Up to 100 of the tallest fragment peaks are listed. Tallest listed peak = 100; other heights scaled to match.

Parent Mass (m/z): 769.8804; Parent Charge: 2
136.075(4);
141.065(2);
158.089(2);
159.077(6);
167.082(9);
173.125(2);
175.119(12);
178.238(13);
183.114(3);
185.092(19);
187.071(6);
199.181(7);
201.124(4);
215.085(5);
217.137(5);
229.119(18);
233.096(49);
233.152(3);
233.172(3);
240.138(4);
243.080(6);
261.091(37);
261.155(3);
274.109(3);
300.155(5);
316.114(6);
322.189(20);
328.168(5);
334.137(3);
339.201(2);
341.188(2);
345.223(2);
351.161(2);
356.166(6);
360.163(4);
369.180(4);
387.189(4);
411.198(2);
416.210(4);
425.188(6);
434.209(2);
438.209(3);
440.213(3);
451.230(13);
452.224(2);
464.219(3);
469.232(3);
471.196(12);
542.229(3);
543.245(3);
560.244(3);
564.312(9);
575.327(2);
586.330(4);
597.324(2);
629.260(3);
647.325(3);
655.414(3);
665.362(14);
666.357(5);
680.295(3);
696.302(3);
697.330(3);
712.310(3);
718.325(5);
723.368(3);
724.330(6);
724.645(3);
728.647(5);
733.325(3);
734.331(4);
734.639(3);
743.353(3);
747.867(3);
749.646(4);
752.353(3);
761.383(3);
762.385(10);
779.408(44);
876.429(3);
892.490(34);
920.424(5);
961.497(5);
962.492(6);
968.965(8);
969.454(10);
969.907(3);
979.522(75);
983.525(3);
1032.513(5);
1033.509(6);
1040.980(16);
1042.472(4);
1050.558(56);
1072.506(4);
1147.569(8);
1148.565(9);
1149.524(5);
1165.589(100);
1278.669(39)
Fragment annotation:
* 141.065 = int(AS-H2O)
* 159.077 = int(AS)
* 175.119 = y1
* 183.114 = int(SL-H2O)
* 187.071 = int(DA)
* 201.124 = int(SL)
* 229.119 = int(ID)
* 233.096 = a2
* 243.080 = b2-H2O
* 261.091 = b2
* 300.155 = int(IDA)
* 322.189 = y2
* 356.166 = b3-H2O
* 387.189 = int(IDAS)
* 434.209 = y3-NH3
* 451.230 = y3
* 471.196 = b4-H2O
* 542.229 = b5-H2O
* 560.244 = b5
* 564.312 = y4
* 629.260 = b6-H2O
* 665.362 = y5
* 762.385 = y6-NH3
* 779.408 = y6
* 892.490 = y7
* 962.492 = y8-NH3
* 979.522 = y8
* 1050.558 = y9
* 1147.569 = y10-H2O
* 1148.565 = y10-NH3
* 1165.589 = y10
* 1278.669 = y11
Peptide candidates:
- EMIDASLNTIEFR: secure
Modifications: none
Error: +1.0 ppm
Intensity explained: 68%
Cleavages seen: 11 of 12
Protein match: Uncharacterized protein (I4F81_005478, A0ACC3BZK3)
Residues: 416-428
Residues whose order the peaks leave open: E1-M2

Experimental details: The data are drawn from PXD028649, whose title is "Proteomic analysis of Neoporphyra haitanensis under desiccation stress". Source species: Pyropia haitanensis. Protease used: trypsin. Fragmentation was carried out by HCD, with Orbitrap Fusion Lumos as the instrument.